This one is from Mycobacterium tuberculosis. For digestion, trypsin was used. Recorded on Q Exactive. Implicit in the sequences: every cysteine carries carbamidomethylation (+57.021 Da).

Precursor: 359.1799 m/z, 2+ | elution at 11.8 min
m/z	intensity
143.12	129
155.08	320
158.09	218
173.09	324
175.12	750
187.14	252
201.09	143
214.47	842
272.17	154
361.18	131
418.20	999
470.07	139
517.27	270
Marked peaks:
- y1 +R, 175.12
- y3 +AD, 361.18
- y4 +G, 418.20
- y5 +V, 517.27
- b2 +EA, 201.09
- y1-NH3, 158.09
- a2, 173.09
First choice: EAVGADR, probability 0.99
Modifications: none; Calculated mass: 716.3453 Da; Precursor error: -0.1 ppm; Share of listed intensity explained: 61%; Bonds covered: 4 of 6; Source protein: Universal stress protein Rv2005c (Rv2005c, P9WLN1); Species: Mycobacterium tuberculosis; Measured neutral mass: 716.345 Da; Order not shown by the fragments: E1-A2, A5-D6